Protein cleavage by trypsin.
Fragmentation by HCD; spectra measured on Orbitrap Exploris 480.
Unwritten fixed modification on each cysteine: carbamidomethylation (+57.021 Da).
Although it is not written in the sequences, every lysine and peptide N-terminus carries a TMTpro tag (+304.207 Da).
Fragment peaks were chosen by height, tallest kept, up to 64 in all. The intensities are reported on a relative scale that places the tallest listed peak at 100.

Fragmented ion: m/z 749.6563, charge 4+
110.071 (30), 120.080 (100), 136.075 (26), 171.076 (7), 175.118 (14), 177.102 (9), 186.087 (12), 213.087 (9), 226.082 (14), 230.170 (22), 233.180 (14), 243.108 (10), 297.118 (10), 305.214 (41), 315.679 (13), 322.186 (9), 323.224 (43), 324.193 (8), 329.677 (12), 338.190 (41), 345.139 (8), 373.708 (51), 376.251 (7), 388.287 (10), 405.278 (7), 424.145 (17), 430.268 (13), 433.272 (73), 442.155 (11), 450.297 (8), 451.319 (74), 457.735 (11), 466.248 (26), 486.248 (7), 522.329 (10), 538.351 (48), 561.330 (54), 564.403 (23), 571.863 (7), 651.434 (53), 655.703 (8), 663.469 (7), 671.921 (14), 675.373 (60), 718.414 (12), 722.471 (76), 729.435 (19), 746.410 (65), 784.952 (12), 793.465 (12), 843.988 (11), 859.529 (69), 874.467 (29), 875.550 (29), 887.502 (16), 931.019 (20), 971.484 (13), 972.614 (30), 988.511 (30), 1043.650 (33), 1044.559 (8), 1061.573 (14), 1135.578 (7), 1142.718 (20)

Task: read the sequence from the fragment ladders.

The uncharged mass of the precursor at m/z 749.6563 (4+) is 2994.596 Da.

The y series goes from the C-terminus, and its starting value is water plus a proton (19.018):
y1 451.319: +432.301 = K(+304.21)
y2 538.351: +87.032 = S
y3 651.434: +113.083 = L/I
y4 722.471: +71.037 = A
y5 859.529: +137.058 = H
y6 972.614: +113.085 = L/I
y7 1043.650: +71.036 = A
y8 1142.718: +99.068 = V
From the end of the y ladder to the whole peptide (MH+): 1852.89 = a stretch that the mass alone does not identify

b ions, from the N-terminus, starting at a proton (1.007):
b1 433.272: +432.265 = Q with the terminal +304.21
b2 561.330: +128.058 = Q
b3 675.373: +114.043 = N
b4 746.410: +71.037 = A
b5 874.467: +128.057 = Q
b ion 988.511: +114.044 = tentatively N, or G + G
b ion 1135.578: +147.067 = F

Across the two ladders, b 1135.578 to the complement of y 1142.718: 718.31 = a stretch that the mass alone does not identify

Putting the steps together: QQNAQ[gap 114.044]F[gap 718.31]VALHALSK. This is not a full sequence. L stands for leucine or isoleucine, which have the same mass.

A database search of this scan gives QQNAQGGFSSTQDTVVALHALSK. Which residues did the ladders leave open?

GG accounts for the 114.044 gap (calc. 114.043).
SSTQDTV accounts for the 718.31 gap (calc. 718.313).
Whole peptide: calculated 2994.602 Da, measured 2994.596.

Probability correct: 0.99
Identified fragments:
120.080	F immonium
722.471	y4
451.319	y1
433.272	b1
859.529	y5
746.410	b4
675.373	b3
561.330	b2
651.434	y3
538.351	y2
305.214	intact tag
1043.650	y7
972.614	y6
988.511	b7
110.071	H immonium
874.467	b5
931.019	y15(2+)
1142.718	y8
729.435	y11(2+)
887.502	y14(2+)
671.921	y10(2+)
1061.573	y18(2+)
430.268	y5(2+)
971.484	b7-NH3
784.952	y12-NH3(2+)
718.414	a4
186.087	int NA
793.465	y12(2+)
843.988	y13(2+)
243.108	int QN
522.329	y7(2+)
322.186	int ALH
345.139	int TQD
571.863	y8(2+)
405.278	a1
1135.578	b8